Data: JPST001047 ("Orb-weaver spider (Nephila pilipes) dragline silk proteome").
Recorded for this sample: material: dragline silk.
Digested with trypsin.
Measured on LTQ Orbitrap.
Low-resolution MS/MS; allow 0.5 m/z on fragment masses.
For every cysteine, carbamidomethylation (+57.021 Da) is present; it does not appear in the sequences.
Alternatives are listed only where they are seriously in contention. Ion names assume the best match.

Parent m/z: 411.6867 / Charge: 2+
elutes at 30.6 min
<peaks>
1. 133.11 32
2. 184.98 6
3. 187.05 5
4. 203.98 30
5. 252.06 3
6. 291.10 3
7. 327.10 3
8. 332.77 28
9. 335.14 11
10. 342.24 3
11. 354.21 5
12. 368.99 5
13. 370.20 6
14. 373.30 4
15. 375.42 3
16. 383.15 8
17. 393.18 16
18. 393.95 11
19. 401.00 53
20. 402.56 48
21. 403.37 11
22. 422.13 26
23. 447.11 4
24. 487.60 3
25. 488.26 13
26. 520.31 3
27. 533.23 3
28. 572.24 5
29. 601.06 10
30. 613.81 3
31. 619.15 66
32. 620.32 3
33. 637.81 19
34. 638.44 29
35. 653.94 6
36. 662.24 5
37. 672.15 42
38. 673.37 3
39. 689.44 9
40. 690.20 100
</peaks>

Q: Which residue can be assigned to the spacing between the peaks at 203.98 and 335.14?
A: The difference is 131.16, which corresponds to methionine (M), residue mass 131.04.

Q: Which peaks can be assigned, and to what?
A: y1 = 133.11, b2 = 184.98, y2-17 = 187.05, y2 = 203.98, y3 = 335.14, b4-18 = 383.15, b4 = 401.00, p-18^2 = 402.56, y4 = 422.13, b5 = 488.26, y5-18 = 533.23, b6-18 = 601.06, b6 = 619.15, b6+i = 620.32, a7 = 662.24, b7-18 = 672.15, b7 = 690.20

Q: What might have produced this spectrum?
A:
1) AISESMAN, confident

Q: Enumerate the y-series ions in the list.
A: y1, y2, y3 and y4.